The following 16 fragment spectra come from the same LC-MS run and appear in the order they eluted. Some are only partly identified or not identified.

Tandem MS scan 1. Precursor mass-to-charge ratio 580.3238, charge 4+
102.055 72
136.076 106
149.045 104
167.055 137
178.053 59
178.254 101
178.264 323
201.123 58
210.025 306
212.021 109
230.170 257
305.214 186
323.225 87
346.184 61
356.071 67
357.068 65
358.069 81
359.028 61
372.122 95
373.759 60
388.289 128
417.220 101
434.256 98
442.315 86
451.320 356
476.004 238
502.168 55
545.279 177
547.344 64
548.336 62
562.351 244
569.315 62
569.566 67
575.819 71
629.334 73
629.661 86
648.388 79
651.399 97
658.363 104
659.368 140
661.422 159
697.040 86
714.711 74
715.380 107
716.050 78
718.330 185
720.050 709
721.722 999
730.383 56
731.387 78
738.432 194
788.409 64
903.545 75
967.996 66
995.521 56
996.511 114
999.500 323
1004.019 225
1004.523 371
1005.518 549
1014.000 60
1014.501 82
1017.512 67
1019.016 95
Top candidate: [TMTpro]-ELTYQTEEDK[TMTpro]K[TMTpro] plus a sodium ion in place of a proton (+21.982 Da), site not determined 40%
Labelled peaks:
y1: 451.320
tag ion: 305.214
imm(Y): 136.076
b1: 434.256
y2(2+): 442.315
b3: 648.388
imm(E): 102.055
parent-H2O(4+): 575.819
b2: 547.344

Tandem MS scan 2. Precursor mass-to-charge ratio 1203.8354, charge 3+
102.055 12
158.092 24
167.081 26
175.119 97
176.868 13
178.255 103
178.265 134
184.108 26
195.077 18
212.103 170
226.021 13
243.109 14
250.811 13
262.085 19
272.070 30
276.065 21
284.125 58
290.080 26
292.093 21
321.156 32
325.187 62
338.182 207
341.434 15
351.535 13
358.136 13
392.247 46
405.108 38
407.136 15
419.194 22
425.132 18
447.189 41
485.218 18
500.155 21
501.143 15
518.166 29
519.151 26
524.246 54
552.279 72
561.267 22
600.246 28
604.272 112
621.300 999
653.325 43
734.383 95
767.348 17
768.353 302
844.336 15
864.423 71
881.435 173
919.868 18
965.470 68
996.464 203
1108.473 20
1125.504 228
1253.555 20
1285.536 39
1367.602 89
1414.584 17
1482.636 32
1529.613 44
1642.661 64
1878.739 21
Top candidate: no peptide assigned

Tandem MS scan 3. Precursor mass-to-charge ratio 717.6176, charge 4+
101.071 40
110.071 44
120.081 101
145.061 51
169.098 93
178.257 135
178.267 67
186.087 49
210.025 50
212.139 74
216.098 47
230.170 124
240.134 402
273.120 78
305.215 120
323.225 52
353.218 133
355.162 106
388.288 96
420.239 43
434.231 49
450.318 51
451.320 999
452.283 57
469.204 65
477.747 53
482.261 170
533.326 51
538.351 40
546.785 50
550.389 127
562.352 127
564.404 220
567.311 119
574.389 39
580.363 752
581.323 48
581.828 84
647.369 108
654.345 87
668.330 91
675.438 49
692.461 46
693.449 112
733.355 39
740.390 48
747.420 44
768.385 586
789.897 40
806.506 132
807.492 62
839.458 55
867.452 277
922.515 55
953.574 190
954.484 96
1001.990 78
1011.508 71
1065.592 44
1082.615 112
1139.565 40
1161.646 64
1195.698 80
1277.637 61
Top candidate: [TMTpro]-FDSNVSGQSSFGTSPAADNIEK[TMTpro] at M+1 99%
Intensity explained: 64%
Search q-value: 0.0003
From protein: OCIA domain-containing protein 1 (Ociad1, Q9CRD0)
Labelled peaks:
y1: 451.320
y2: 580.363
b4: 768.385
internal PAA: 240.134
b5: 867.452
y2-H2O: 562.352
tag ion: 305.215
b2: 567.311
y3: 693.449
internal PAAD: 355.162
imm(F): 120.081
b6: 954.484
internal PA: 169.098
b3: 654.345
y8(2+) 13C: 581.828
internal SGQ: 273.120
b7: 1011.508
internal PAADN: 469.204
y8: 1161.646
y4: 807.492
b1: 452.283
a5: 839.458
y5: 922.515
internal SG: 145.061
internal GQ: 186.087
y3-H2O: 675.438
y8(2+): 581.323
a4: 740.390
internal QS: 216.098
b8: 1139.565
imm(Q): 101.071

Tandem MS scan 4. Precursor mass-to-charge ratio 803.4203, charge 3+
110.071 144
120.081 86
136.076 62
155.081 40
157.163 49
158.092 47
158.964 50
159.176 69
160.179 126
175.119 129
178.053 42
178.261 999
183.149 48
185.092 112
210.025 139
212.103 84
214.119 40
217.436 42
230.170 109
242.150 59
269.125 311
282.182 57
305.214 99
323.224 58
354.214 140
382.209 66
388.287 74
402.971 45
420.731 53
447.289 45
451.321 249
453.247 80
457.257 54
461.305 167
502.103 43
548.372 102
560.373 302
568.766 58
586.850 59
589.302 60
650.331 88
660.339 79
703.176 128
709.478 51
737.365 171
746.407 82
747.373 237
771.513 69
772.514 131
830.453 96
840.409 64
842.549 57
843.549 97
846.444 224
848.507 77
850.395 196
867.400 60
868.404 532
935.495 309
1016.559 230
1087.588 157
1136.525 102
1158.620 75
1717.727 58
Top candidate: [TMTpro]-SEESMPGGGLAAGLVSANSNVR at M+1 90%
Intensity explained: 39%
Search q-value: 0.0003
From protein: Ral GTPase-activating protein subunit alpha-1 (Ralgapa1, Q6GYP7)
Labelled peaks:
b5: 868.404
internal PGGG: 269.125
y7: 747.373
y10: 1016.559
y8: 846.444
b5-H2O: 850.395
b4: 737.365
y11: 1087.588
y1: 175.119
b9: 1136.525
tag ion: 305.214
b3: 650.331
internal PGG: 212.103
internal PGGGLA: 453.247
y6: 660.339
y12: 1158.620
internal PGGGL: 382.209
a5: 840.409
y5: 589.302
internal GLA: 242.150
y4-H2O: 457.257
y1-NH3: 158.092

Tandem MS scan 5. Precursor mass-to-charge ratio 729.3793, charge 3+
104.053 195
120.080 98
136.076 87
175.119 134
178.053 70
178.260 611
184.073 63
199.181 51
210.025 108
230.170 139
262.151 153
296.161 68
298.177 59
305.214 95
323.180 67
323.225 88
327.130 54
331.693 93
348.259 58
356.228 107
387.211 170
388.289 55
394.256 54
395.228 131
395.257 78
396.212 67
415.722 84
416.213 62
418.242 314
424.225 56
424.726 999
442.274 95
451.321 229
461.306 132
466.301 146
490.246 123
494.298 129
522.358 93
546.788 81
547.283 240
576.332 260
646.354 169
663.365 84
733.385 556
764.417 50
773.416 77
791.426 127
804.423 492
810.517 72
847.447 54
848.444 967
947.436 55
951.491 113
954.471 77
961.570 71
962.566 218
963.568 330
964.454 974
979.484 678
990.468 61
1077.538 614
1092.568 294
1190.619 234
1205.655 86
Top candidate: [TMTpro]-GVDSQGM[Oxidation]LLC[Carbamidomethyl]ASVEGVSR at M+1 90%
Intensity explained: 47%
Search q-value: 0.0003
From protein: Tyrosine--tRNA ligase, cytoplasmic (Yars1, Q91WQ3)
Labelled peaks:
y9: 964.454
b6: 848.444
y10: 1077.538
y7: 733.385
y8: 804.423
y4: 418.242
b3: 576.332
y5: 547.283
y11: 1190.619
imm(M): 104.053
y6: 646.354
y2: 262.151
y1: 175.119
b2: 461.306
b5: 791.426
tag ion: 305.214
b4: 663.365
b5-H2O: 773.416
y9-NH3: 947.436

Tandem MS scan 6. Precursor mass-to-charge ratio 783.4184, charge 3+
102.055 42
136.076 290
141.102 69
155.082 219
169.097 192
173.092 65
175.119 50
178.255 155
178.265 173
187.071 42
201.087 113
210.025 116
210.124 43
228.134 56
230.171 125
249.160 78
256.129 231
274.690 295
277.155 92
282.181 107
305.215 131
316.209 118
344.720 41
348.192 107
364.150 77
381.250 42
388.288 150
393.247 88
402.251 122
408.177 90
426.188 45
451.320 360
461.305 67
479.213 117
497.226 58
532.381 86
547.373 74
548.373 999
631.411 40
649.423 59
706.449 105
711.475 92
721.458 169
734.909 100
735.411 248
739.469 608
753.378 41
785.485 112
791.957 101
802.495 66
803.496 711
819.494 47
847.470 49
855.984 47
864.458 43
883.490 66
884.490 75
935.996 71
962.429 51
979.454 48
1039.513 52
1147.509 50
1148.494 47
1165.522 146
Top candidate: IYAMNSEGLGEPALVPGTPK[TMTpro] 90%
Intensity explained: 59%
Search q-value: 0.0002
From protein: Titin (Ttn, A2ASS6)
Labelled peaks:
y2: 548.373
y5: 803.496
y1: 451.320
y2(2+): 274.690
imm(Y): 136.076
internal PGT: 256.129
internal PG: 155.082
internal PA: 169.097
b11: 1165.522
tag ion: 305.215
y5(2+): 402.251
y3-H2O(2+): 316.209
y5-H2O: 785.485
internal PAL: 282.181
b3: 348.192
y4: 706.449
b2: 277.155
y5-H2O(2+): 393.247
a2: 249.160
internal PA-CO: 141.102
y3: 649.423
internal GLG: 228.134
b9-NH3: 962.429
b11-H2O: 1147.509
b9: 979.454
b11-NH3: 1148.494
internal PALV: 381.250
imm(E): 102.055
internal EG: 187.071
y4-H2O(2+): 344.720
y3-H2O: 631.411

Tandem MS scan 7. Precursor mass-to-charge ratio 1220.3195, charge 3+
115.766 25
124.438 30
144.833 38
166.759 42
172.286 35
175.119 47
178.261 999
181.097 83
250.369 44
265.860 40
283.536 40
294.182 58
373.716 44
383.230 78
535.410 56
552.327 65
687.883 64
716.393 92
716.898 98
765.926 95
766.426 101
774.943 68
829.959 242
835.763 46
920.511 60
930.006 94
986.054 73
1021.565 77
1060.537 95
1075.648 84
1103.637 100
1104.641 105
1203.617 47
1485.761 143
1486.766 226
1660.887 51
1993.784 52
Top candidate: [TMTpro]-ERESILAPSSGVQPTLAMPSVAAGGQNVTVTER at M+2 90%
Intensity explained: 44%
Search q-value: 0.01
Labelled peaks:
b13(2+): 829.959
y15 13C: 1486.766
y15: 1485.761
b7 13C: 1104.641
b12(2+) 13C: 766.426
b7: 1103.637
b11(2+) 13C: 716.898
y10: 1060.537
b12(2+): 765.926
b11(2+): 716.393
a7: 1075.648
internal PTLA: 383.230
b7(2+): 552.327
b10(2+): 687.883
y1: 175.119

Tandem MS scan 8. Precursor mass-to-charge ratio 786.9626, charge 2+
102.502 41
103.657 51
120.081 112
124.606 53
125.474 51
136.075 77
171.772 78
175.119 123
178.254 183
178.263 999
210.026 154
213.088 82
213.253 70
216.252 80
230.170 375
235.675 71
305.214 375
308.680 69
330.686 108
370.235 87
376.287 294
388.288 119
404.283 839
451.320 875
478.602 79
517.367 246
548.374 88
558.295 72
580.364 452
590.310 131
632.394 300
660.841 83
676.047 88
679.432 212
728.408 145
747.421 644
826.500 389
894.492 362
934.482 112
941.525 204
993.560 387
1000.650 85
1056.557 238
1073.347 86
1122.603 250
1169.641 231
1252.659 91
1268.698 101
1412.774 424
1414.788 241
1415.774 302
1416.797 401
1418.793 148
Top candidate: [TMTpro]-VIN[Deamidated]DFVEK[TMTpro] 99%
Intensity explained: 54%
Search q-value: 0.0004
Labelled peaks:
y1: 451.320
b1: 404.283
b4: 747.421
y2: 580.364
y4: 826.500
b6: 993.560
tag ion: 305.214
b5: 894.492
b3: 632.394
a1: 376.287
b7: 1122.603
b2: 517.367
y6: 1056.557
y7: 1169.641
y3: 679.432
y5: 941.525
imm(F): 120.081

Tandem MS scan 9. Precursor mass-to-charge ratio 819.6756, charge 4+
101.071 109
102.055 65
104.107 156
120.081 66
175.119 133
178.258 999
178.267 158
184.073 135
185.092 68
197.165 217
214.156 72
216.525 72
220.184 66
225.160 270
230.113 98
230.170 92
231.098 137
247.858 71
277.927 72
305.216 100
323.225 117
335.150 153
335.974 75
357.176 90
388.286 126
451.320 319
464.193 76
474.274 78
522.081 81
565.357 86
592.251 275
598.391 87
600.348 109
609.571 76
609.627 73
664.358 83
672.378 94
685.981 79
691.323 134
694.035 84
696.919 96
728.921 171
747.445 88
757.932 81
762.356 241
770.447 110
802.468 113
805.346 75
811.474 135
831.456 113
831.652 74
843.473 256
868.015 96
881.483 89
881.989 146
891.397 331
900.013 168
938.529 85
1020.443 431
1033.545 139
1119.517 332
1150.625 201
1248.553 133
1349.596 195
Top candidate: K[TMTpro]K[TMTpro]M[Oxidation]ESDLTQLQTEVEEAVQEC[Carbamidomethyl]R 75% or [TMTpro]-KK[TMTpro]M[Oxidation]ESDLTQLQTEVEEAVQEC[Carbamidomethyl]R 25%
The fragments leave the site open.
From protein: Myosin-6 (Myh6, Q02566)
Labelled peaks for the leading candidate:
y8: 1020.443
y9: 1119.517
y7: 891.397
y4: 592.251
b9(2+): 843.473
y6: 762.356
y11: 1349.596
b7(2+): 728.921
b10(2+): 900.013
y2: 335.150
y5: 691.323
y1: 175.119
y10: 1248.553
b10(3+): 600.348
imm(Q): 101.071
tag ion: 305.216
b6(2+): 672.378
internal VQE: 357.176
y3: 464.193
imm(E): 102.055

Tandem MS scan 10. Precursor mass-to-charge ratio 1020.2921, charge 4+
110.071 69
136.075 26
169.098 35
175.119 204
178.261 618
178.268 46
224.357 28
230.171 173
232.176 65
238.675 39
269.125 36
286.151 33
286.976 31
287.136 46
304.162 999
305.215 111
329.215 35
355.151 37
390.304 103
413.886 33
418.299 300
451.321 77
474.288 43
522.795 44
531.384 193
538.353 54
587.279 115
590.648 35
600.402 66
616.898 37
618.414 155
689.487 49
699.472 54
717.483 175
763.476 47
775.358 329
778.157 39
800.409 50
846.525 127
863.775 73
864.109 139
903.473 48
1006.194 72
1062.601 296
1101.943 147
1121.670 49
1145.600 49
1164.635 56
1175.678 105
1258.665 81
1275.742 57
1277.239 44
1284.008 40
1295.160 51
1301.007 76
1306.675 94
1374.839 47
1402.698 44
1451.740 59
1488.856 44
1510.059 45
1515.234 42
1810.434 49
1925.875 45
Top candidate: [TMTpro]-LISVETDIVVDHYK[TMTpro]EEK[TMTpro]FEDTSPADER at M+1 90%
Intensity explained: 61%
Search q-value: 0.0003
From protein: Heat shock protein 75 kDa, mitochondrial (Trap1, Q9CQN1)
Labelled peaks:
y2: 304.162
y7: 775.358
b1: 418.299
b7: 1062.601
y1: 175.119
b2: 531.384
b4: 717.483
b3: 618.414
y16(3+) 13C: 864.109
b5: 846.525
y5: 587.279
tag ion: 305.215
b8: 1175.678
a1: 390.304
b25(3+): 1258.665
y16(3+): 863.775
imm(H): 110.071
b3-H2O: 600.402
y19(2+): 1451.740
b4-H2O: 699.472
y16(2+): 1295.160
a4: 689.487
y2-NH3: 287.136
b11: 1488.856
internal PA: 169.098
y2-H2O: 286.151
imm(Y): 136.075

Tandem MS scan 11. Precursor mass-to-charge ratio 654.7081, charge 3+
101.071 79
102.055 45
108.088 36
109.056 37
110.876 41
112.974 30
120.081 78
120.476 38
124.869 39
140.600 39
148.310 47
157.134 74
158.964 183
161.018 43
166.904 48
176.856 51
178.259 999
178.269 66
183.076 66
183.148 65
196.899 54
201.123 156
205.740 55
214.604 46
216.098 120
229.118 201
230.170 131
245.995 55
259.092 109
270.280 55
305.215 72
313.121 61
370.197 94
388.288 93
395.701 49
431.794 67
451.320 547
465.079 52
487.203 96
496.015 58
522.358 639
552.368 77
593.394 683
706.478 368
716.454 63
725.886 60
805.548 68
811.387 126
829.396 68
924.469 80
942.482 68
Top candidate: VEEEIQTLSQVLAAK[TMTpro] 99%
Intensity explained: 54%
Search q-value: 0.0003
From protein: Tumor protein D52 (Tpd52, Q62393)
Labelled peaks:
y3: 593.394
y2: 522.358
y1: 451.320
y4: 706.478
b2: 229.118
a2: 201.123
b7-H2O: 811.387
internal SQ: 216.098
internal EE: 259.092
b4: 487.203
b8-H2O: 924.469
imm(Q): 101.071
tag ion: 305.215
b7: 829.396
b8: 942.482
y5: 805.548
imm(E): 102.055

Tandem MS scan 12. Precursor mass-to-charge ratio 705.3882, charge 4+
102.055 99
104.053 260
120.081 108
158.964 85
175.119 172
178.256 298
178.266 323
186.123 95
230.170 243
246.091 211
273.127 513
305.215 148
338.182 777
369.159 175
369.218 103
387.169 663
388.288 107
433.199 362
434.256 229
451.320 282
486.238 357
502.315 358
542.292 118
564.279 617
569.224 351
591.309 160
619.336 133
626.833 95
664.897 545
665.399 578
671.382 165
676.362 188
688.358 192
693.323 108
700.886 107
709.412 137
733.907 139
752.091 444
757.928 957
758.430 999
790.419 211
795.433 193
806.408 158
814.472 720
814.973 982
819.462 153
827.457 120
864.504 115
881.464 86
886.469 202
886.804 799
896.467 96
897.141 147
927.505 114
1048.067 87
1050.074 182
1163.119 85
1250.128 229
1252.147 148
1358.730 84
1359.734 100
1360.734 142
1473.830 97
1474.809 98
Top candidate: [TMTpro]-EFREVSEAVVEK[TMTpro]LEPEYR at M+1 99%
Intensity explained: 25%
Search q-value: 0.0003
From protein: Basement membrane-specific heparan sulfate proteoglycan core protein (Hspg2, Q05793)
Labelled peaks:
y2: 338.182
y4: 564.279
b14(3+): 752.091
b1: 434.256
b11(2+): 790.419
y17(3+): 795.433
b9(2+): 676.362
y1: 175.119
b12(3+): 671.382
b7(2+): 591.309
y6: 806.408
tag ion: 305.215
y9(2+): 733.907
b16(3+): 827.457
y5: 693.323
imm(F): 120.081
parent-NH3(4+): 700.886
b3(2+): 369.218
imm(E): 102.055
b8(2+): 626.833

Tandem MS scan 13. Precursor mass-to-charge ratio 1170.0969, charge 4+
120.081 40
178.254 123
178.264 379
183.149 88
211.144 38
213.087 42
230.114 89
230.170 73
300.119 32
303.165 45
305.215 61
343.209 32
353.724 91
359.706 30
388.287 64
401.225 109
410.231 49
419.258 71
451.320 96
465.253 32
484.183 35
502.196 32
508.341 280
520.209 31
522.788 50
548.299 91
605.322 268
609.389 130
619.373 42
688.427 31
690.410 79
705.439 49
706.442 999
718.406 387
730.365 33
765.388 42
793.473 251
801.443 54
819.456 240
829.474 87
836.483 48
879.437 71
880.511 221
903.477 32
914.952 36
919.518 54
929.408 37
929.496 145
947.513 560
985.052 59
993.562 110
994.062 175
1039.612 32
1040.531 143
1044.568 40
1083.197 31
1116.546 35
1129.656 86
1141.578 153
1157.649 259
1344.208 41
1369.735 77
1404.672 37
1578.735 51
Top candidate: [TMTpro]-NEGITQPLPDSPK[TMTpro]PMGTDQ[Deamidated]AIDALSSDFTC[Carbamidomethyl]SSPTGK[TMTpro] at M+1 60% or [TMTpro]-NEGITQPLPDSPK[TMTpro]PMGTDQAIDALSSDFTC[Carbamidomethyl]SSPTGK[TMTpro] at M+2 25%
Either deamidation, or the instrument picked a heavier isotope.
From protein: Calpastatin (Cast, P51125)
Labelled peaks for the leading candidate:
y4: 706.442
b6: 947.513
b4: 718.406
y2: 508.341
b3: 605.322
b8: 1157.649
y5: 793.473
b5: 819.456
y6: 880.511
b13(2+) 13C: 994.062
y8: 1141.578
b6-H2O: 929.496
y7: 1040.531
y3: 609.389
b13(2+): 993.562
y1: 451.320
y4(2+): 353.724
b2: 548.299
internal TQ: 230.114
internal PL-CO: 183.149
internal PDSPK[TMTpro]: 829.474
a8: 1129.656
a4: 690.410
b10: 1369.735
b1: 419.258
tag ion: 305.215
b13-NH3(2+): 985.052
b5-H2O: 801.443
a6: 919.518
internal PD: 213.087
b20(2+): 1344.208
b7: 1044.568
imm(F): 120.081
internal PL: 211.144
internal PDS: 300.119
internal PMGTD: 502.196
y4-H2O: 688.427

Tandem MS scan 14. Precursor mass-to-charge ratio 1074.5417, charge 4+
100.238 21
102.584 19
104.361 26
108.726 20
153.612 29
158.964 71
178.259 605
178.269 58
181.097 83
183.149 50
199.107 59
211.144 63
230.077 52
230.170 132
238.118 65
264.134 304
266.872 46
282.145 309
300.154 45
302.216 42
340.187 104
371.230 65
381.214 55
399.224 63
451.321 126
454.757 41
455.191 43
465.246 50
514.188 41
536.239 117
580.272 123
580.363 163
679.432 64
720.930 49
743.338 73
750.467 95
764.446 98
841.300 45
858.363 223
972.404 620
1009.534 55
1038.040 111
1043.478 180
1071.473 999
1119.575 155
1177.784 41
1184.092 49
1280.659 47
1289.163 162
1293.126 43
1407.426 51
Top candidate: [TMTpro]-C[Carbamidomethyl]DYDNVPTTVFTPLEYGC[Carbamidomethyl]C[Carbamidomethyl]GLSEEK[TMTpro]AVEK[TMTpro] at M+1 99%
Intensity explained: 68%
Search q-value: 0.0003
From protein: Thioredoxin reductase 1, cytoplasmic (Txnrd1, Q9JMH6)
Labelled peaks:
b6: 1071.473
b5: 972.404
internal PTT-H2O: 282.145
b4: 858.363
a6: 1043.478
y2: 580.363
y17(2+): 1289.163
y14(2+): 1119.575
y1: 451.321
b2: 580.272
y13(2+): 1038.040
internal PLE: 340.187
y8(2+): 764.446
y4: 750.467
internal PT-H2O: 181.097
b3: 743.338
y3: 679.432
internal PL: 211.144
internal VPTT: 399.224
internal PT: 199.107
y12(2+): 1009.534
internal DN: 230.077
internal PL-CO: 183.149
b1: 465.246
y7(2+): 720.930
y15(2+): 1184.092
y17-NH3(2+): 1280.659
internal PTT: 300.154

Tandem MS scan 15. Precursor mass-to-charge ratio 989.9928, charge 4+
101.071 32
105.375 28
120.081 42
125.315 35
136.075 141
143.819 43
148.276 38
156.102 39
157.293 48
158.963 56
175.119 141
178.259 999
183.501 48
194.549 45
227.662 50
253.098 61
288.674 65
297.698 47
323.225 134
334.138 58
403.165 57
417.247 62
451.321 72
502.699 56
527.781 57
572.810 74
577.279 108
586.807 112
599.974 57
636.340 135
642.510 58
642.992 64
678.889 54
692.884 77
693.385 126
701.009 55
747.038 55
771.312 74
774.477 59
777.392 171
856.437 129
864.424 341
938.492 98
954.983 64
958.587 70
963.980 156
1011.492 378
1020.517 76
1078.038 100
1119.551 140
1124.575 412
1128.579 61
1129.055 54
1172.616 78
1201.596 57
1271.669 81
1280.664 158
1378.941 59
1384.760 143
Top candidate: [TMTpro]-TGGMSVTPHVLPDDSQLDTYEQGVLFSSLC[Carbamidomethyl]LER at M+1 98%
Intensity explained: 56%
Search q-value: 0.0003
From protein: Presequence protease, mitochondrial (Pitrm1, Q8K411)
Labelled peaks:
y9: 1124.575
y8: 1011.492
y7: 864.424
y6: 777.392
y11: 1280.664
b16(2+): 963.980
b11: 1384.760
y1: 175.119
imm(Y): 136.075
b19-H2O(2+): 1119.551
b10(2+): 636.340
b14(2+): 856.437
b11(2+) 13C: 693.385
b9(2+): 586.807
y4: 577.279
b18(2+): 1078.038
b7: 938.492
b10: 1271.669
b9: 1172.616
b11(2+): 692.884
b17(2+): 1020.517
b16-H2O(2+): 954.983
y3: 417.247
internal C[Carbamidomethyl]LE: 403.165
imm(F): 120.081
imm(Q): 101.071

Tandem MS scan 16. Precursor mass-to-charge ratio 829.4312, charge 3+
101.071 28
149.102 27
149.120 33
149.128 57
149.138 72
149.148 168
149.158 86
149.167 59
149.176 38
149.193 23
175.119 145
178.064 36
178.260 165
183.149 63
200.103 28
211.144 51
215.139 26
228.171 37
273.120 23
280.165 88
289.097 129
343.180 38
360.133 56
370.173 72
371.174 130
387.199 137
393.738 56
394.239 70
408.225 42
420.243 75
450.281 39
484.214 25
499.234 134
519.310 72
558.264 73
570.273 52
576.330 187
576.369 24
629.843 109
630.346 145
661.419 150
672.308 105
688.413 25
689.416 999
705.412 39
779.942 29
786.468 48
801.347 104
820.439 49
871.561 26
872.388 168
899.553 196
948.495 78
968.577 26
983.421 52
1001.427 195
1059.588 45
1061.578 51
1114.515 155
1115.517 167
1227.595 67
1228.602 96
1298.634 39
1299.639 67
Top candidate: [TMTpro]-DVGLPLC[Carbamidomethyl]QALLEAENGNPDR at M+1 99%
Intensity explained: 71%
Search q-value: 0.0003
From protein: Tetratricopeptide repeat protein 38 (Ttc38, A3KMP2)
Labelled peaks:
b4: 689.416
b6: 899.553
y9: 1001.427
b3: 576.330
y8: 872.388
y10 13C: 1115.517
y10: 1114.515
a4: 661.419
y1: 175.119
y3: 387.199
internal PLC[Carbamidomethyl]Q: 499.234
internal PLC[Carbamidomethyl]: 371.174
internal C[Carbamidomethyl]Q: 289.097
y6: 672.308
y7: 801.347
y11 13C: 1228.602
b1: 420.243
y5: 558.264
y3-NH3: 370.173
b2: 519.310
y12 13C: 1299.639
y11: 1227.595
internal LP-CO: 183.149
internal C[Carbamidomethyl]QA: 360.133
y9-H2O: 983.421
internal PLC[Carbamidomethyl]QA: 570.273
internal LP: 211.144
b5: 786.468
b7: 1059.588
y12: 1298.634
internal QA: 200.103
imm(Q): 101.071
a6: 871.561
y4-NH3: 484.214
y2-NH3: 273.120

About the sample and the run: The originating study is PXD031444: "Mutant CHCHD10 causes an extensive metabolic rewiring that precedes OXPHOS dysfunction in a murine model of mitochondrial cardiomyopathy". Derived from Mus musculus. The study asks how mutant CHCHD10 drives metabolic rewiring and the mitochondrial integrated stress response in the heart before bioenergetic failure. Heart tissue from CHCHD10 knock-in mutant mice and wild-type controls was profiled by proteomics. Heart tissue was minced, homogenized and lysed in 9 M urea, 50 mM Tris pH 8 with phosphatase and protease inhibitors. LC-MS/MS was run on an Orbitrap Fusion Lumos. Conditions of this sample: material: heart. The peptides come from proteins digested with trypsin. Fragmentation: HCD; instrument: Orbitrap Fusion Lumos.